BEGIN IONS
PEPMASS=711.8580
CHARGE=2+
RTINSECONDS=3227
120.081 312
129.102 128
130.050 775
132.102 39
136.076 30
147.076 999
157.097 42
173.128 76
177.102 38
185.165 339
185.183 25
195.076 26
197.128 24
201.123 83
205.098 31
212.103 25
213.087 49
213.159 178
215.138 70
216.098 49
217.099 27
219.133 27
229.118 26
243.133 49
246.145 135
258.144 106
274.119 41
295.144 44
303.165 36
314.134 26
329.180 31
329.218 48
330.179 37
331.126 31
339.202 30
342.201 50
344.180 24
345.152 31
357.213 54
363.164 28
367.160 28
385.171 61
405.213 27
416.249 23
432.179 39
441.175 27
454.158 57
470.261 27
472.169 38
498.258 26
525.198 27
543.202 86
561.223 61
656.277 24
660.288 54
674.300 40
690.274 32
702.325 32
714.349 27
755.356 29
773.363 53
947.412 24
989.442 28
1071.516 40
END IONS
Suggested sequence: VIETDSGAFSLGVQ (0.99)
Modifications: none
Monoisotopic mass: 1421.7038 Da
Explained intensity: 73%
Cleavages seen: 8 of 13
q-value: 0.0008
Cleavage: one end was not made by the enzyme
Stretches of unproven order: V1-I2, T4-G7, F9-S10
Peak labels: 147.076 [y1], 130.050 [y1-NH3], 185.165 [a2], 120.081 [F immonium], 213.159 [b2], 246.145 [y2], 129.102 [int. GV-CO], 258.144 [int. SLG], 201.123 [int. SL], 173.128 [int. SL-CO], 215.138 [int. IE-CO], 357.213 [int. SLGV], 773.363 [b8], 342.201 [b3], 216.098 [int. SGA], 243.133 [int. IE], 157.097 [int. GV], 303.165 [y3], 702.325 [b7], 331.126 [int. DSGA], 755.356 [b8-H2O], 363.164 [int. SGAF], 405.213 [int. FSLG], 229.118 [y2-NH3], 344.180 [int. IET], 416.249 [y4]

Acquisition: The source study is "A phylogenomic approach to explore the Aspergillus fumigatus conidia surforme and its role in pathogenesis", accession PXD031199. The sample: material: conidial surface peptides (trypsin shaving); medium: potato dextrose agar. The digestion used trypsin. Source instrument: Q Exactive HF.